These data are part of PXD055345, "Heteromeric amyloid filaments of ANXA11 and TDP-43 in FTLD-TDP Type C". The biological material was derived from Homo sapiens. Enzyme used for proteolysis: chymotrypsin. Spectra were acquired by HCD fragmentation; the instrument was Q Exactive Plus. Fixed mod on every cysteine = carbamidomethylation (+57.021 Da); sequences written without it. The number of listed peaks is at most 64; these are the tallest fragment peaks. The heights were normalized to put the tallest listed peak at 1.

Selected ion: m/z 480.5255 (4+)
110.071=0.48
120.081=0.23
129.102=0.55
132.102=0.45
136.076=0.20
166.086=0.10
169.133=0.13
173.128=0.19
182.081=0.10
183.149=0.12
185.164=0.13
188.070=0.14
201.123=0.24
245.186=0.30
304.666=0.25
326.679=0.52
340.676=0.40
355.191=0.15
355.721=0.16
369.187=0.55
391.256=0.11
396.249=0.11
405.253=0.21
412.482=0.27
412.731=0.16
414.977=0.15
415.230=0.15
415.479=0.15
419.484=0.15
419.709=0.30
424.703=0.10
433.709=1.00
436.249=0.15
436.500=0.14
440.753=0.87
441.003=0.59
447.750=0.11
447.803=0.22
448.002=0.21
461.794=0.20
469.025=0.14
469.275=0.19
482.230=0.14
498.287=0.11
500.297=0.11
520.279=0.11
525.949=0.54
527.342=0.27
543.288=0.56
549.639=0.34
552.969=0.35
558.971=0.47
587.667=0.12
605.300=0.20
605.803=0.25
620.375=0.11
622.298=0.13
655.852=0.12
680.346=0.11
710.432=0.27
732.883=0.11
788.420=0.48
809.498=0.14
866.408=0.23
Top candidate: TVRADHGEPIGRGTKVIL
Assignment confidence: 0.99
Chemical formula: C83H143N27O25 | Monoisotopic mass: 1918.0748 Da | Mass error: -1.0 ppm | Share of listed intensity explained: 41% | Bonds covered: 9 of 17 | Residues the ladder does not order: T1-V2, R3-D5, I10-K15
Peak labels:
110.071,immonium H
132.102,y1
173.128,a2
201.123,b2
245.186,y2
340.676,b6++
369.187,b7++
424.703,b8-H2O++
433.709,b8++
482.230,b9++
525.949,b15+++
527.342,y10++
543.288,b5
558.971,b16+++
620.375,y12++
680.346,b6
788.420,b15++
866.408,b8